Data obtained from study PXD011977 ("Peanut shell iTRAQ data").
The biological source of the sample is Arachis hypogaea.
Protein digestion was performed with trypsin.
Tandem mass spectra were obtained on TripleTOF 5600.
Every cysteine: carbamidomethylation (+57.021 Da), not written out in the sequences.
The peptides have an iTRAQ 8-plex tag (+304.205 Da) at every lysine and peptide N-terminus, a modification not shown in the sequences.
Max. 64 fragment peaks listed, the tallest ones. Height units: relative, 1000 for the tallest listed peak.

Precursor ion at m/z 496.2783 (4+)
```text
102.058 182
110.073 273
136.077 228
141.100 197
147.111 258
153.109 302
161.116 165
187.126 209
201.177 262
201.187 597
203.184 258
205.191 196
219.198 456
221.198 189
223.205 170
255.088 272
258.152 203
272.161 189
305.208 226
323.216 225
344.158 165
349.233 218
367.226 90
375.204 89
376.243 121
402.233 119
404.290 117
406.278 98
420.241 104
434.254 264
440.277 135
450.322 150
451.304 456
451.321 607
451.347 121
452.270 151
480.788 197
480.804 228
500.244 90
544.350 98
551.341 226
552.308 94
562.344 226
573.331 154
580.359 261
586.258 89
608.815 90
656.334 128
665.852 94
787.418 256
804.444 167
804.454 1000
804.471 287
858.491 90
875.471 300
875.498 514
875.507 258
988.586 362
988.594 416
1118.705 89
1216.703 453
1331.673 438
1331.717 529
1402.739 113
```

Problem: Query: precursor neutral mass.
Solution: It comes to 1981.084 Da, via (m/z − 1.00728) × 4.

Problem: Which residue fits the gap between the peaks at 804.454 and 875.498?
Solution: The gap is 71.044, which matches alanine (A), residue mass 71.037.

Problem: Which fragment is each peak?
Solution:
- y1 +K, 451.321
- y2 +E, 580.359
- b1 +E, 434.254
- b4 +RVD, 804.454
- b5 +A, 875.498
- b6 +I, 988.586
- b7^2 +L, 551.341
- b8 +D, 1216.703
- b9 +D, 1331.717
- b10 +A, 1402.739
- y2-H2O, 562.344
- y4-NH3^2, 375.204
- b2-NH3, 573.331
- b4-NH3, 787.418

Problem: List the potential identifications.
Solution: ERVDAILDDAEK [0.99]

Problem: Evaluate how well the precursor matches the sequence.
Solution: That is an error of -5.1 ppm, since the calculated m/z is 496.2808.

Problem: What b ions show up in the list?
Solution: b1, b4, b5, b6, b7, b8, b9 and b10.